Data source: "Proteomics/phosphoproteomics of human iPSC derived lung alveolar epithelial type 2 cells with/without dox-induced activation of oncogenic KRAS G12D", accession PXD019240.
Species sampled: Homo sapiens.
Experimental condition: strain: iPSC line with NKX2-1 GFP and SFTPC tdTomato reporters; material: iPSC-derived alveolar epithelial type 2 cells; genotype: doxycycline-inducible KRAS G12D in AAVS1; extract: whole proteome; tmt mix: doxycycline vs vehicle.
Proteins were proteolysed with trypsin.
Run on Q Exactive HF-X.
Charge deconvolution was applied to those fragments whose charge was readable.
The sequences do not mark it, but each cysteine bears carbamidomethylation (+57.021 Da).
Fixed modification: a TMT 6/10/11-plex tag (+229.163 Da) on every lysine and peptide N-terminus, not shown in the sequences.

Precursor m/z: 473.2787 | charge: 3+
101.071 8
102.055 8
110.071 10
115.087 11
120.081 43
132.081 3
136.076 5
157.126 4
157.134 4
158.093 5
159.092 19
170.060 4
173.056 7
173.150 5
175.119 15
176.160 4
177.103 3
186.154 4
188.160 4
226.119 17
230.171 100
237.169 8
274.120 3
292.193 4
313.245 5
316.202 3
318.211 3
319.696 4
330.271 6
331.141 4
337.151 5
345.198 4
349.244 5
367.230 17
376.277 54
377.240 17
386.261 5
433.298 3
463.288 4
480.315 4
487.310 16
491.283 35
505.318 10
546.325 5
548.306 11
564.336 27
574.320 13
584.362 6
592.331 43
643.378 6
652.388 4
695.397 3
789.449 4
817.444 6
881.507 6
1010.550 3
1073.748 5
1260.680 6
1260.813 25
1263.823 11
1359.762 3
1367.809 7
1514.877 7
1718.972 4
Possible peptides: {"FNTPQQPK": "firm, 99%"}
Mods: only the fixed ones | Cleavages seen: 6 of 7 | Protein: Obg-like ATPase 1 (OLA1, Q9NTK5) | Location: 387-394 | Neutral mass: 1416.814 Da | Stretches of unproven order: P4-Q5
Assigned peaks: 101.071 (Q immonium) | 120.081 (F immonium) | 230.171 (intact tag) | 237.169 (y2²⁺) | 349.244 (a1) | 376.277 (y1) | 377.240 (b1) | 463.288 (a2) | 491.283 (b2) | 564.336 (a3) | 574.320 (b3-H2O) | 584.362 (y3-NH3) | 592.331 (b3) | 789.449 (a5) | 817.444 (b5)